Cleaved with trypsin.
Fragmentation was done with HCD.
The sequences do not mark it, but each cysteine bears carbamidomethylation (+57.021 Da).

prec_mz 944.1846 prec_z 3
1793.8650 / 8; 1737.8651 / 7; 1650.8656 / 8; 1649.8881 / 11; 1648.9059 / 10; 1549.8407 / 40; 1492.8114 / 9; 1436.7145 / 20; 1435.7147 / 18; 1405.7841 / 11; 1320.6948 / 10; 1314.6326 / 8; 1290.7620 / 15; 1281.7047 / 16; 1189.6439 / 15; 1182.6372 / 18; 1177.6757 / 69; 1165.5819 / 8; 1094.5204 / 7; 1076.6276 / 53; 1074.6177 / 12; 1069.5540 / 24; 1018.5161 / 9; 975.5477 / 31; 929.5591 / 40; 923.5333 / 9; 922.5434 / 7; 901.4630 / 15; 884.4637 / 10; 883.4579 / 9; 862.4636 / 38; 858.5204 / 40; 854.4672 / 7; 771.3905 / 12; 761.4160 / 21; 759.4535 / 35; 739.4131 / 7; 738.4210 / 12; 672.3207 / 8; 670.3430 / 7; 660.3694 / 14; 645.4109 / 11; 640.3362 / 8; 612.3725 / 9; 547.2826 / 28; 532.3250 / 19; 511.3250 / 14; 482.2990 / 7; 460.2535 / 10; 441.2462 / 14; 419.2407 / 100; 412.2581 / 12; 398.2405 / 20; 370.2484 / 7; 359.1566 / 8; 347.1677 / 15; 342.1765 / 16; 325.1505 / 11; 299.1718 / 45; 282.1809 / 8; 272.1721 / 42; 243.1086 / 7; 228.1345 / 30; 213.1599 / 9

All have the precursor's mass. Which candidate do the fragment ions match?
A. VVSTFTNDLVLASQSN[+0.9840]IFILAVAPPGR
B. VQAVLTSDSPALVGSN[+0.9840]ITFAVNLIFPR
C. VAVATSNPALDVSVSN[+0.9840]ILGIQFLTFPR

Result: B, VQAVLTSDSPALVGSN[+0.9840]ITFAVNLIFPR. Compare the matched b and y ions: 1 for A, 23 for B and 2 for C.

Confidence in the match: confident
Assigned peaks:
mz,ion
419.24,y3
1177.68,y10
1076.63,y9
299.17,b3
272.17,y2
858.52,y7
929.56,y8
1549.84,y14
759.45,y6
228.13,b2
1069.55,b11
398.24,b4
532.33,y4
1182.64,b12
1281.70,b13
1290.76,y11
901.46,b9
511.33,b5
412.26,internal QAVL
645.41,y5
1405.78,y12
884.46,b9-H2O 13C
1648.91,y15
883.46,b9-H2O
612.37,b6
213.16,internal VL
1492.81,y13
359.16,internal VGSN[+0.9840]
282.18,internal PAL
370.25,a4